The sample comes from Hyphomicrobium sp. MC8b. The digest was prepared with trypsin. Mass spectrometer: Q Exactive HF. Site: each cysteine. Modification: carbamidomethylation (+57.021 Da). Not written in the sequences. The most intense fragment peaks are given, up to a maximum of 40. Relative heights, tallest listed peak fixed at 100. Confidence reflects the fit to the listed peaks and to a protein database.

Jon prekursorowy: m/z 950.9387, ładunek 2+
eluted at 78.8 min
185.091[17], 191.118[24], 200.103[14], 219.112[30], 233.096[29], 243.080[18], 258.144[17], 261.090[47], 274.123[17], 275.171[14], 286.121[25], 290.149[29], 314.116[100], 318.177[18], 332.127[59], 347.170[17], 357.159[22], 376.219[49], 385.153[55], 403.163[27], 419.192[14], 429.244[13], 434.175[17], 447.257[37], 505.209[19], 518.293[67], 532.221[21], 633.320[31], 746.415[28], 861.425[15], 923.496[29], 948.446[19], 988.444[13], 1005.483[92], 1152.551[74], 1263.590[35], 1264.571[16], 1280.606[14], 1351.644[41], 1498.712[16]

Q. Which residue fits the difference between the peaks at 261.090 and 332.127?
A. Observed 71.037, residue mass 71.037, matched to alanine (A).

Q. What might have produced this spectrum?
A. EMAAFAQFGSDLDAATQK (very strong)

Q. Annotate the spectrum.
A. 191.118 is internal-AF-CO, 200.103 is internal-AQ, 219.112 is internal-AF, 233.096 is a(2), 243.080 is b(2)-H2O, 258.144 is y(2)-NH3, 261.090 is b(2), 274.123 is internal-MAA, 275.171 is y(2), 290.149 is internal-AAF, 314.116 is b(3)-H2O, 332.127 is b(3), 347.170 is internal-FAQ, 376.219 is y(3), 385.153 is b(4)-H2O, 403.163 is b(4), 429.244 is y(4)-H2O, 447.257 is y(4), 518.293 is y(5), 532.221 is b(5)-H2O, 633.320 is y(6), 861.425 is y(8), 1005.483 is y(10), 1152.551 is y(11), 1263.590 is y(12)-NH3, 1280.606 is y(12), 1351.644 is y(13), 1498.712 is y(14)

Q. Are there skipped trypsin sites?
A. It has none.

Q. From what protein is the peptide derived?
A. ATP synthase subunit alpha (atpA, N0BI75, Hyphomicrobium denitrificans), residues 399 to 416.

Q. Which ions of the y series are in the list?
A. y2, y3, y4, y5, y6, y8, y10, y11, y12, y13 and y14.